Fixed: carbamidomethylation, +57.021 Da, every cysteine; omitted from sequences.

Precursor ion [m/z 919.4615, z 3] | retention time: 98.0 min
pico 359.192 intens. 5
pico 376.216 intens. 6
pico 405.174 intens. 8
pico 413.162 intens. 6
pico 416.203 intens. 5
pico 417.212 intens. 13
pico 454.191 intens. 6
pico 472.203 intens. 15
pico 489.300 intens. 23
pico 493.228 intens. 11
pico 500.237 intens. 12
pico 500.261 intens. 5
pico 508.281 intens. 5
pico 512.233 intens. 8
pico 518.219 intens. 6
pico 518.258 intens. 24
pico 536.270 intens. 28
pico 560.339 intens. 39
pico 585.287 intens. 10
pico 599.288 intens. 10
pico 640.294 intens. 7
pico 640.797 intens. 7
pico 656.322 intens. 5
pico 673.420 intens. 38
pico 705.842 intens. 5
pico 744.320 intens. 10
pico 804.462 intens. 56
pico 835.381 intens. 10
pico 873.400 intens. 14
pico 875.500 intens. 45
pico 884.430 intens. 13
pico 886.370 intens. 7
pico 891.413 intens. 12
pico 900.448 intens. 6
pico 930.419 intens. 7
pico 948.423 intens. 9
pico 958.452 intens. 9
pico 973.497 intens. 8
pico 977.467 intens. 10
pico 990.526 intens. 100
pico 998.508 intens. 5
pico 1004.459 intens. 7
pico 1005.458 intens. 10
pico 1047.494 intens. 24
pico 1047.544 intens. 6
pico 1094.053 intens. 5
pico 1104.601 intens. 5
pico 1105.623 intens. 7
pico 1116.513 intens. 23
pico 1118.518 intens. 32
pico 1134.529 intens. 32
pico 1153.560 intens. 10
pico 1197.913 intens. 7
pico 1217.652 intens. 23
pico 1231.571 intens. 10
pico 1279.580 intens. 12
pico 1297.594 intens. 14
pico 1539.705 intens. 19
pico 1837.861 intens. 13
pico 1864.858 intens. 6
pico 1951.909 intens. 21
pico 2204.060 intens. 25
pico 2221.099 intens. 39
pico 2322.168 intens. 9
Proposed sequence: YGTITPEEGVSYLENLDAMIALQTK
ID confidence: confident
Matched intensity: 70%
Bonds covered: 15 of 24
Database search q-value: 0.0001
Fragment ions: 359.192 (y3-NH3), 376.216 (y3), 413.162 (int PEEG), 417.212 (b4-H2O), 472.203 (int ENLD), 489.300 (y4), 493.228 (int SYLE), 512.233 (int PEEGV), 518.258 (b5-H2O), 536.270 (b5), 560.339 (y5), 673.420 (y6), 804.462 (y7), 873.400 (b8-H2O), 875.500 (y8), 891.413 (b8), 930.419 (b9-H2O), 948.423 (b9), 973.497 (y9-NH3), 990.526 (y9), 1047.494 (b10), 1116.513 (b11-H2O), 1134.529 (b11), 1217.652 (y11), 1279.580 (b12-H2O), 1297.594 (b12), 1539.705 (b14), 1864.858 (b17-NH3), 2204.060 (y20-NH3), 2221.099 (y20), 2322.168 (y21)

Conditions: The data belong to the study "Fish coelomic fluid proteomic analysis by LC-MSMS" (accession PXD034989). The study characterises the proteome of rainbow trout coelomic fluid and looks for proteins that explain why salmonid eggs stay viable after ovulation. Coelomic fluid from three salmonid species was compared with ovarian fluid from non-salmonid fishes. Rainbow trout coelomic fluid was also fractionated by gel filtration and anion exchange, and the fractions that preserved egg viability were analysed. Peptides were generated by digestion with trypsin. The data come from timsTOF Pro.